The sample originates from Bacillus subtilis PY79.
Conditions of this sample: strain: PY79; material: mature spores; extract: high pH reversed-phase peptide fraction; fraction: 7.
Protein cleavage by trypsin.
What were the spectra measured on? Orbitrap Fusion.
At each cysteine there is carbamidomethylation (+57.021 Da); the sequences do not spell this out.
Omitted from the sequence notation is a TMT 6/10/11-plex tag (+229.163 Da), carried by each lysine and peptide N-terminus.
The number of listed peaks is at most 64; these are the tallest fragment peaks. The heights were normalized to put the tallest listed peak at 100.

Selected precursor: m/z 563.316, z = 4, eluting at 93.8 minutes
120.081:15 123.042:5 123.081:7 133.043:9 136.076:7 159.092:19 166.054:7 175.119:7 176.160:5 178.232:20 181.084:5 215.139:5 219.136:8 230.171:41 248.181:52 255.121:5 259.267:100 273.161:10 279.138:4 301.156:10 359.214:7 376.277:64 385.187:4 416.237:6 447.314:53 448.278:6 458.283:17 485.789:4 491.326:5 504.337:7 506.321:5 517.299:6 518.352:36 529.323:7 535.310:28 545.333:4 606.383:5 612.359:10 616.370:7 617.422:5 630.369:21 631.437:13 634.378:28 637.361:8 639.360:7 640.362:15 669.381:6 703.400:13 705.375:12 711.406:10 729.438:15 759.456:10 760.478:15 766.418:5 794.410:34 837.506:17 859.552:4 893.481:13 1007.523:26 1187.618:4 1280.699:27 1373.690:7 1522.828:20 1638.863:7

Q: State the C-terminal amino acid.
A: The residue is lysine (K).

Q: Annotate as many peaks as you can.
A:
| m/z | ion |
|---|---|
| 376.28 | y1 |
| 447.31 | y2 |
| 230.17 | cleaved tag |
| 518.35 | y3 |
| 794.41 | b5 |
| 535.31 | b3 |
| 634.38 | b4 |
| 1007.52 | b7 |
| 159.09 | W immonium |
| 760.48 | y5 |
| 120.08 | F immonium |
| 893.48 | b6 |
| 631.44 | y4 |
| 133.04 | C(cam) immonium |
| 616.37 | b4-H2O |
| 1373.69 | b10-H2O |
| 448.28 | b2 |
| 517.30 | b3-H2O |
| 606.38 | a4 |
| 766.42 | a5 |
| 1187.62 | b9-H2O |
| 859.55 | y6 |
| 385.19 | int. PTW |

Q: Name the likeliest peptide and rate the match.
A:
1. FASVCVNPTWVELAAK (almost certain)

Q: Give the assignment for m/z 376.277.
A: m/z 376.277 represents y1, namely the last residue (K), charge 1+.